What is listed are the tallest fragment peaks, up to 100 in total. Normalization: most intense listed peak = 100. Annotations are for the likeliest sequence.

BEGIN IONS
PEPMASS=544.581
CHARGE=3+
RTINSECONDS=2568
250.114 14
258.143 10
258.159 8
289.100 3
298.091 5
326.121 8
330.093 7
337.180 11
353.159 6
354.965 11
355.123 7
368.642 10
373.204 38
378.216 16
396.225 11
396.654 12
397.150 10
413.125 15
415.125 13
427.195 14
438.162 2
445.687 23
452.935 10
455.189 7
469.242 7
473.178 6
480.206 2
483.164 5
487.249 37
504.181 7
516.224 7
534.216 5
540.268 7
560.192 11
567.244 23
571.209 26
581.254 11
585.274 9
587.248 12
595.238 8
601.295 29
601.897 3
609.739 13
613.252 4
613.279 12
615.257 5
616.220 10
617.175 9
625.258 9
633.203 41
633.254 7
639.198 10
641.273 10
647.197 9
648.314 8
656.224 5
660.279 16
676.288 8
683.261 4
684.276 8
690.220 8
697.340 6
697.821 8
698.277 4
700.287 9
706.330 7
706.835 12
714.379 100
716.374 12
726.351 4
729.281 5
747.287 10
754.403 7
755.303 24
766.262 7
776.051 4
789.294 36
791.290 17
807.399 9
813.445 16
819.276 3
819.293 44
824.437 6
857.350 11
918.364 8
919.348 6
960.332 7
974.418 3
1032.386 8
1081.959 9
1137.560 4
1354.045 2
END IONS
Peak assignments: 258.143 is y2-H2O+ | 373.204 is y3+ | 413.125 is internal-DHC(+57.02) | 455.189 is internal-NNPE | 469.242 is y4-H2O+ | 473.178 is b4+ | 487.249 is y4+ | 516.224 is b8++ | 601.295 is y5+ | 633.203 is b5+ | 697.340 is y6-NH3+ | 697.821 is y11-NH3++ | 706.330 is y11++ | 706.835 is y11++ iso1 | 714.379 is y6+ | 791.290 is a6+ | 813.445 is y7+ | 819.293 is b6+ | 918.364 is b7+
Interpretation: GYDHC(+57.02)WVLNNPEK, 99%
Modifications: carbamidomethylation on C5
Chemical formula: C72H102N20O22S
Calculated mass: 1630.7198 Da
Matched intensity: 38%
Bond coverage: 8 of 12
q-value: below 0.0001
Precursor neutral mass: 1630.721 Da
Stretches of unproven order: G1-Y2, D3-H4, P11-K13

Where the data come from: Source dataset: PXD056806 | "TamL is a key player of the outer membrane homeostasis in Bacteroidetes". Species sampled: Flavobacterium johnsoniae. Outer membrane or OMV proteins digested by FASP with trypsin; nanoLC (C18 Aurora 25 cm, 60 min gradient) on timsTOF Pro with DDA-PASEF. Sample details: medium: CYE medium. The proteins were cleaved with trypsin. Spectra were acquired on timsTOF Pro.